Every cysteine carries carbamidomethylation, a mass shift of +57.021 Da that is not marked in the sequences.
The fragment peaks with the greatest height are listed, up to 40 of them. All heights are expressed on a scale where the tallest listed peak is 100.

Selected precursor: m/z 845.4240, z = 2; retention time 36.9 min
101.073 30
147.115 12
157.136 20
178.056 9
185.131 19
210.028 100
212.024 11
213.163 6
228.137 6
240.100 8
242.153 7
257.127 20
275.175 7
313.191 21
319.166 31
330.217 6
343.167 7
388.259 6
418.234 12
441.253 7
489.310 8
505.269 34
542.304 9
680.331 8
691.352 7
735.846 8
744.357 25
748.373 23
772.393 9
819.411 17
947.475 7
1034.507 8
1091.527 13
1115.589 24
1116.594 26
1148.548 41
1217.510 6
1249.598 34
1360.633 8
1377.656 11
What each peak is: 101.073 immonium Q; 147.115 y(1); 157.136 a(2); 185.131 b(2); 242.153 int(LQ); 257.127 int(QQ); 313.191 b(3); 319.166 y(3); 418.234 y(4); 441.253 b(4); 505.269 y(5); 542.304 b(5); 680.331 y(14)-H2O²⁺; 691.352 y(6); 744.357 y(15)-H2O²⁺; 748.373 y(7); 819.411 y(8); 947.475 y(9); 1034.507 y(10); 1091.527 y(11); 1148.548 y(12); 1249.598 y(13); 1360.633 y(14)-NH3; 1377.656 y(14)
What it could be:
  ALQQTGGSQAGWSVGDK [99%]
Share of listed intensity explained: 63%; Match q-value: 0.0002; Source protein: ATP-dependent DNA helicase (pcrA, A0A2X0S2N2); Protein's organism: Brochothrix thermosphacta; Observed mass: 1688.833 Da; Residues whose order the peaks leave open: A1-L2, G15-D16

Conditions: The proteins had been digested by trypsin. Instrument and fragmentation method: Q Exactive HF-X, HCD.